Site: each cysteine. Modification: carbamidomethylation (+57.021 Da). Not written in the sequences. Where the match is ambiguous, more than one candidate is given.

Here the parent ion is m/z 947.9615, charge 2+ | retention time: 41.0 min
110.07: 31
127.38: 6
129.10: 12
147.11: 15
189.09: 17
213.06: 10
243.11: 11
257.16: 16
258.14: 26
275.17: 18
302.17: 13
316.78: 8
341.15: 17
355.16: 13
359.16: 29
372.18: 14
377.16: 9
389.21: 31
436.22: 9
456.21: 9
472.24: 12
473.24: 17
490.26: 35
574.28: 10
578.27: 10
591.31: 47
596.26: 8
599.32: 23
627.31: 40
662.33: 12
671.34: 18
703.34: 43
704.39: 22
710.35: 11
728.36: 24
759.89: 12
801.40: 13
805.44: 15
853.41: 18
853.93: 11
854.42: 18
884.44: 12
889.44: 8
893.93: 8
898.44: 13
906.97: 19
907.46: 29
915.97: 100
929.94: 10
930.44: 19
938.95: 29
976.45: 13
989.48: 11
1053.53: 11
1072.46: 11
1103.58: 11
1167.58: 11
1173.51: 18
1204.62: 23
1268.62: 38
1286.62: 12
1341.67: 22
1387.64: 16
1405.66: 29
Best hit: STSTLHTNM[Oxidation]TTLTTNQK
Probability: 0.99
Alternative assignments: -
Mods: oxidation on M9
Share of listed intensity explained: 76%
Cleavages seen: 13 of 16
Observed mass: 1893.908 Da
Residues the ladder does not order: S1-T2, S3-T4, M9-T10
Identified fragments: 110.07 is H immonium, 129.10 is y1-H2O, 147.11 is y1, 189.09 is b2, 243.11 is internal NQ, 257.16 is y2-H2O, 258.14 is y2-NH3, 275.17 is y2, 359.16 is b4-H2O, 372.18 is y3-NH3, 377.16 is b4, 389.21 is y3, 472.24 is b5-H2O, 473.24 is y4-NH3, 490.26 is b5, 574.28 is y5-NH3, 591.31 is y5, 596.26 is b11 2+, 599.32 is a6, 627.31 is b6, 703.34 is b13 2+, 704.39 is y6, 710.35 is b7-H2O, 728.36 is b7, 759.89 is y13 2+, 801.40 is y14-H2O 2+, 805.44 is y7, 853.93 is y15 2+, 854.42 is y15 2+ M+1, 915.97 is p-CH4SO 2+, 938.95 is p-H2O 2+, 1053.53 is y9, 1072.46 is b10-H2O, 1167.58 is y10, 1173.51 is b11-H2O, 1204.62 is y11-CH4SO, 1268.62 is y11, 1286.62 is b12-H2O, 1341.67 is b13-CH4SO, 1387.64 is b13-H2O, 1405.66 is b13

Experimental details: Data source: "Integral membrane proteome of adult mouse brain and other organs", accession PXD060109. Source species: Mus musculus. The sample: genotype: wild type; material: skeletal muscle; extract: integral membrane fraction (carbonate-extracted); time: adult. Protein digestion was performed with trypsin.